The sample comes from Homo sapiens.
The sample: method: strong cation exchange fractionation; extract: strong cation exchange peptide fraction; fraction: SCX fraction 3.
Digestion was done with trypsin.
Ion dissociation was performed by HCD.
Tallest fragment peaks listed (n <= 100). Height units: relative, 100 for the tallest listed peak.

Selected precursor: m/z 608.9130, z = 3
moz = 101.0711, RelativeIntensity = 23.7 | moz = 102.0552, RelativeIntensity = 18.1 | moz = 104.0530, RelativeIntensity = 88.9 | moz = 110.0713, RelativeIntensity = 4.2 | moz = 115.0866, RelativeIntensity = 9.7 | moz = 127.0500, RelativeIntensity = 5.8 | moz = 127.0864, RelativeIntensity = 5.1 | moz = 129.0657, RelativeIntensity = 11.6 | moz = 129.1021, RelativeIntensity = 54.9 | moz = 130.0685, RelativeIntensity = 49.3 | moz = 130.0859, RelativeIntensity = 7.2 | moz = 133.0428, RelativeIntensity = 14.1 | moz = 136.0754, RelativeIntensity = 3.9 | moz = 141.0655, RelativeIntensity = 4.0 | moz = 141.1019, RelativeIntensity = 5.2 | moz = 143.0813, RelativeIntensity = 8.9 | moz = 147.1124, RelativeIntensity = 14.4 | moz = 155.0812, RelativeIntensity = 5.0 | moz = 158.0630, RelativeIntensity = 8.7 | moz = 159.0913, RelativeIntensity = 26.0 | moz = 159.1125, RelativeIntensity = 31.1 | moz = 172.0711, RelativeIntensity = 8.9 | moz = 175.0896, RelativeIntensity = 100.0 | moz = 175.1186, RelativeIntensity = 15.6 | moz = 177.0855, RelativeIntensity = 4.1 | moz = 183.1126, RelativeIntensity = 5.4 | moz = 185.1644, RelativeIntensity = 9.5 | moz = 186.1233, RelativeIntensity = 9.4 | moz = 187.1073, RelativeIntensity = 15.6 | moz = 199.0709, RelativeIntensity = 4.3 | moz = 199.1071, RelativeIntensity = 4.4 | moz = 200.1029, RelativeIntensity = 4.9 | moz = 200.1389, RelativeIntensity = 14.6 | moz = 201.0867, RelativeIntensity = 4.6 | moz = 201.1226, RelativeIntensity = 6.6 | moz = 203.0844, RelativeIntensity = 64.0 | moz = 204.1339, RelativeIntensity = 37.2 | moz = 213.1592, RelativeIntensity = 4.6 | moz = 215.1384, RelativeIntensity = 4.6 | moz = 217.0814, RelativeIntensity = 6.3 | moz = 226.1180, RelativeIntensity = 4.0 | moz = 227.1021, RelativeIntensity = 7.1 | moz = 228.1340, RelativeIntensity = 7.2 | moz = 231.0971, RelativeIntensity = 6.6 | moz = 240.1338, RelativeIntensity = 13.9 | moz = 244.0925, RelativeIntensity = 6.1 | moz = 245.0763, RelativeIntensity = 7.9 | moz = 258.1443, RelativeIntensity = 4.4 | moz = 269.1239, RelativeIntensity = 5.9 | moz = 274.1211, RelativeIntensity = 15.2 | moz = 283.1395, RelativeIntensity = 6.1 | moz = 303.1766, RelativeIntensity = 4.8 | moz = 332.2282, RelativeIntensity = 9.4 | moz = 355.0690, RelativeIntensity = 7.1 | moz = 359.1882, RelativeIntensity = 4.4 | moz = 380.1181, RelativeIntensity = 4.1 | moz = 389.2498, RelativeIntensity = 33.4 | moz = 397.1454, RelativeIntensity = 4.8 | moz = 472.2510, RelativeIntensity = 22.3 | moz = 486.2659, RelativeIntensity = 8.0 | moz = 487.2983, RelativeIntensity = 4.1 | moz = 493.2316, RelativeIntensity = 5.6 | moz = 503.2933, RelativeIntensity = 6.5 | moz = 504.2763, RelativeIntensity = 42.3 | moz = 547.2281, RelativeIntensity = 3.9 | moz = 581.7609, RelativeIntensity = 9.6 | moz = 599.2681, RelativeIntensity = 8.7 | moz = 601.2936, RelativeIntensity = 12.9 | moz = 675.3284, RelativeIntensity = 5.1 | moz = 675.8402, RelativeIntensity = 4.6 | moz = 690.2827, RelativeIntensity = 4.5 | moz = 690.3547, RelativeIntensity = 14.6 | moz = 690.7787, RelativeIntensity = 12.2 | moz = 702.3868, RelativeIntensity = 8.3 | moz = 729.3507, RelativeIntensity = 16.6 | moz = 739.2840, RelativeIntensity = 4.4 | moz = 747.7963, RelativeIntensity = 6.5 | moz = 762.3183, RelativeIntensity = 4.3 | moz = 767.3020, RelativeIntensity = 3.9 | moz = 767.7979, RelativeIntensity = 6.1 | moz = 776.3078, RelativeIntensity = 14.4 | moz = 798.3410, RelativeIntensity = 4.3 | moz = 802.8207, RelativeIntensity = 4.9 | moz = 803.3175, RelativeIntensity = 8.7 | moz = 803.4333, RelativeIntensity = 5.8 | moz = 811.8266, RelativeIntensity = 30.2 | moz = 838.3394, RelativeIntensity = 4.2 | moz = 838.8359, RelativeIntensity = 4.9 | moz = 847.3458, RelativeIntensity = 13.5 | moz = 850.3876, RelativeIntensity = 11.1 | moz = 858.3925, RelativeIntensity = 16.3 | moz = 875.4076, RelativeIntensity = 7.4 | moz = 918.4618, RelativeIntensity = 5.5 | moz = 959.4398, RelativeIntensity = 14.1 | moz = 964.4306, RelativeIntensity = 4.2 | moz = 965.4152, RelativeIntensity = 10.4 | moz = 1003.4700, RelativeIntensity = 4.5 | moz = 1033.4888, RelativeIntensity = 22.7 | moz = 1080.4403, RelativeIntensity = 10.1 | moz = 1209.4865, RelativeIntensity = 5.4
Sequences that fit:
1. MAAGNGNEDDC(cam)WN(deam)GKGK (almost certain)
Modified residues: carbamidomethylation on C11 and deamidation on N13
Molecular formula: C72H109N23O29S2
Error: -1.7 ppm
Bonds covered: 15 of 16
Organism: Homo sapiens
What each peak is:
AG-CO internal	101.0711
imm. E	102.0552
imm. M	104.0530
AA-CO internal	115.0866
AG internal	129.0657
y1-H2O	129.1021
y1-NH3	130.0859
imm. C(cam)	133.0428
AA internal	143.0813
y1	147.1124
imm. W	159.0913
GN internal	172.0711
a2	175.0896
y2-H2O	186.1233
y2-NH3	187.1073
AAG internal	200.1029
b2	203.0844
y2	204.1339
ED-CO internal	217.0814
NE internal	244.0925
ED internal	245.0763
b3	274.1211
y3	332.2282
y4	389.2498
y5	504.2763
y6	690.3547
y12²⁺	690.7787
y13-NH3²⁺	739.2840
y13²⁺	747.7963
y14-H2O²⁺	767.3020
y14-NH3²⁺	767.7979
y14²⁺	776.3078
y15-H2O²⁺	802.8207
y15-NH3²⁺	803.3175
y15²⁺	811.8266
y16-H2O²⁺	838.3394
y16-NH3²⁺	838.8359
y16²⁺	847.3458
y7	850.3876
y8	965.4152
y9	1080.4403
y10	1209.4865